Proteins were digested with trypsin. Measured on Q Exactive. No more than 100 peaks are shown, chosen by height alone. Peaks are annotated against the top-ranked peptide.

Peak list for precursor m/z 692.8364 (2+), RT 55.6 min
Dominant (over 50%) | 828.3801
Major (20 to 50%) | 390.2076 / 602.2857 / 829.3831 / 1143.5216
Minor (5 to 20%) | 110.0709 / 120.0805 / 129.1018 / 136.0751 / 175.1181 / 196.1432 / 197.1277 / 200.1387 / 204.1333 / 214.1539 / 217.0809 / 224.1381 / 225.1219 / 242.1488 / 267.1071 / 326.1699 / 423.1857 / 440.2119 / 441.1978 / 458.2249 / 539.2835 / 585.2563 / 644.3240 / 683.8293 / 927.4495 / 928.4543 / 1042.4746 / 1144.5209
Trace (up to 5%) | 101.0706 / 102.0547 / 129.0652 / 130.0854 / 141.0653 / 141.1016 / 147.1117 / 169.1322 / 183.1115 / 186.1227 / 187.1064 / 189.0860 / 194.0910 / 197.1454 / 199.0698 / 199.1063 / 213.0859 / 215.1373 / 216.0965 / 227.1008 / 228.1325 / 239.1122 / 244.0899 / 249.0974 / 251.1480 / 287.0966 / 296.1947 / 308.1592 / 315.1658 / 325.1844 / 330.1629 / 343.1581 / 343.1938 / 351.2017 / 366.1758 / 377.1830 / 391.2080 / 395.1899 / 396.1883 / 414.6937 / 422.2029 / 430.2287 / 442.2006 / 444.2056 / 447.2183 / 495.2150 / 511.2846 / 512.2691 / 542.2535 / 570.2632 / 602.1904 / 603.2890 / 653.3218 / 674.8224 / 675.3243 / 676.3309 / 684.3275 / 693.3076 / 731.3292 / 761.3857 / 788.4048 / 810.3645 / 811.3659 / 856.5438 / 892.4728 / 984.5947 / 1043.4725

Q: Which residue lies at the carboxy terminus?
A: R, arginine.

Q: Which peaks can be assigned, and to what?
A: 175.1181 (y1 +R); 390.2076 (y3 +SQ); 602.2857 (y5 +PD); 731.3292 (y6 +E); 828.3801 (y7 +P); 414.6937 (y7++); 927.4495 (y8 +V); 1042.4746 (y9 +D); 1143.5216 (y10 +T); 242.1488 (b2 +QL); 343.1938 (b3 +T); 458.2249 (b4 +D); 585.2563 (y5-NH3); 810.3645 (y7-H2O); 224.1381 (b2-H2O); 225.1219 (b2-NH3); 325.1844 (b3-H2O); 326.1699 (b3-NH3); 440.2119 (b4-H2O); 441.1978 (b4-NH3); 539.2835 (b5-H2O); 101.0706 (a1); 214.1539 (a2); 430.2287 (a4); 683.8293 (prec-H2O++); 169.1322 (int. VP-CO); 189.0860 (int. TD-CO); 197.1277 (int. VP); 199.0698 (int. TD-H2O); 199.1063 (int. PE-CO); 213.0859 (int. PD); 215.1373 (int. LT); 216.0965 (int. SQ); 217.0809 (int. TD); 227.1008 (int. PE); 330.1629 (int. LTD); 102.0547 (immonium E); 391.2080 (y3 iso1); 442.2006 (b4-NH3 iso1); 603.2890 (y5 iso1); 684.3275 (prec-H2O++ iso1); 829.3831 (y7 iso1); 928.4543 (y8 iso1); 1043.4725 (y9 iso1); 1144.5209 (y10 iso1)

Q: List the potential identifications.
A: QLTDVPEPDSQR, confident

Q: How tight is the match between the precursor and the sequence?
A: Compared with the calculated m/z (692.8388), the error amounts to -3.4 ppm.

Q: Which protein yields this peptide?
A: CYP20A (MEDL_27626, A0A8S3RXN7), residues 210 to 221.

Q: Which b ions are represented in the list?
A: b2, b3 and b4.

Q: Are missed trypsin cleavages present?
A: It has none.